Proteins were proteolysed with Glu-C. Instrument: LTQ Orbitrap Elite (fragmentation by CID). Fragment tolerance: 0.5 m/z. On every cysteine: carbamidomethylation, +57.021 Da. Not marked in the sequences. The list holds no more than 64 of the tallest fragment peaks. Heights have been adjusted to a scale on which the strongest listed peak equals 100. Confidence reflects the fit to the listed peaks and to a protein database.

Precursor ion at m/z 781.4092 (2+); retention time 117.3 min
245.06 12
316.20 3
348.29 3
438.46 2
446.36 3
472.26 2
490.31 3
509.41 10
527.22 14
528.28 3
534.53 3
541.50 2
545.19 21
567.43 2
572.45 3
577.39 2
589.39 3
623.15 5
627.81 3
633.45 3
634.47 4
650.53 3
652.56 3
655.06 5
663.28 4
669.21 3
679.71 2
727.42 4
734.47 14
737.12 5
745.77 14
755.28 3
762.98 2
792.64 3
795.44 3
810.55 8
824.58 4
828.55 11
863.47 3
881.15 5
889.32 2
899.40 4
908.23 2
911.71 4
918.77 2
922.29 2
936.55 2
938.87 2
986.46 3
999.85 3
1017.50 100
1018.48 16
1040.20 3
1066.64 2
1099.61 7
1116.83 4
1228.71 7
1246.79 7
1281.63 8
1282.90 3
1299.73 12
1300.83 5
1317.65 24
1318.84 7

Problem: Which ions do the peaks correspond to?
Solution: 245.06 -> y2+, 316.20 -> y3+, 446.36 -> b5+, 527.22 -> b6-H2O+, 528.28 -> b6-H2O+ isotope, 545.19 -> b6+, 663.28 -> y6+, 734.47 -> y7+, 810.55 -> b9-H2O+, 828.55 -> b9+, 899.40 -> b10+, 986.46 -> b11+, 1017.50 -> y10+, 1018.48 -> y10+ isotope, 1099.61 -> b12+, 1228.71 -> b13-H2O+, 1246.79 -> b13+, 1299.73 -> b14-H2O+, 1300.83 -> b14-H2O+ isotope, 1317.65 -> b14+, 1318.84 -> b14+ isotope

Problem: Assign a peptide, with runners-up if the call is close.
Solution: VASSTVPSVASIFAPE
Estimated confidence: 99%

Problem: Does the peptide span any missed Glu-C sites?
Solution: None.